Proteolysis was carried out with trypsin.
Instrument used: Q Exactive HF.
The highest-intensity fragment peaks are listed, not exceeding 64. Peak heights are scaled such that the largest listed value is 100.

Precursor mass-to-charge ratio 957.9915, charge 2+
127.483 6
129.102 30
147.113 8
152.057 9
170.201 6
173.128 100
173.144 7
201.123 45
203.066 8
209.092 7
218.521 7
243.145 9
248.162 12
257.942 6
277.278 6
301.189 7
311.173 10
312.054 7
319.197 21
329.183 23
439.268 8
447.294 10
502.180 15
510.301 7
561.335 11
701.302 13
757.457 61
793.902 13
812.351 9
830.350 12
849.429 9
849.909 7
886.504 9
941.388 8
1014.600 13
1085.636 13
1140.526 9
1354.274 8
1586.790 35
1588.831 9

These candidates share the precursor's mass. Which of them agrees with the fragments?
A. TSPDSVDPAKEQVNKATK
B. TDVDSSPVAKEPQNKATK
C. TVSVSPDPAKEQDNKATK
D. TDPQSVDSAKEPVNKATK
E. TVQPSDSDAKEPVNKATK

Option E. Compare the matched b and y ions: 5 for A, 5 for B, 6 for C, 10 for D and 14 for E.

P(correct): 99%
Assigned peaks: y1 at 147.113 | y2 at 248.162 | y3 at 319.197 | y4 at 447.294 | y5 at 561.335 | y7 at 757.457 | y8 at 886.504 | y9 at 1014.600 | y10 at 1085.636 | y15 at 1586.790 | y15²⁺ at 793.902 | b2 at 201.123 | b3 at 329.183 | b8 at 830.350 | y1-H2O at 129.102 | y16-NH3²⁺ at 849.429 | b3-H2O at 311.173 | b8-H2O at 812.351 | b11-H2O at 1140.526 | a2 at 173.128 | a3 at 301.189 | SD internal at 203.066 | NK internal at 243.145 | PVNK internal at 439.268 | PSDSD internal at 502.180 | PVNKA internal at 510.301